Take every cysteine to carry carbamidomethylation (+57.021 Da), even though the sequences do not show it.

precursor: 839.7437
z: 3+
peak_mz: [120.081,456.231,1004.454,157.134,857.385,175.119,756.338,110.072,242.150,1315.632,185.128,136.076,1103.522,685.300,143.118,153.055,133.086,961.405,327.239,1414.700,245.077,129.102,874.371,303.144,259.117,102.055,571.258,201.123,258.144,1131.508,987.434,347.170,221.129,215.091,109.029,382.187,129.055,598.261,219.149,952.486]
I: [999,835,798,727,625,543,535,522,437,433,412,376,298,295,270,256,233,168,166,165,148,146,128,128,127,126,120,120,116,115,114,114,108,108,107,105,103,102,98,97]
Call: ALGISPFHEYAEVVFTANDSGHR - confident, 99%
Error: +0.3 ppm
Backbone bonds with an ion: 12 of 22
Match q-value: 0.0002
Protein match: Transthyretin (Ttr, P02767)
Residues: 101-123
Organism: Rattus norvegicus
Neutral mass: 2516.209 Da
Order not shown by the fragments: A1-L2, I4-E9, Y10-E12, S20-H22
Annotated peaks: immonium E at 102.055, immonium H at 110.072, immonium F at 120.081, immonium Y at 136.076, a2 at 157.134, y1 at 175.119, b2 at 185.128, int(IS) at 201.123, b3 at 242.150, int(GIS) at 258.144, int(PFH) at 382.187, y4 at 456.231, y5 at 571.258, y6 at 685.300, y7 at 756.338, y8 at 857.385, b9 at 952.486, y9-NH3 at 987.434, y9 at 1004.454, y10 at 1103.522, b12 at 1315.632, b13 at 1414.700

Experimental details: Organism(s): Rattus norvegicus. Conditions of this sample: method: nanoLC-MS/MS, data-dependent acquisition, label-free. Protease used: trypsin.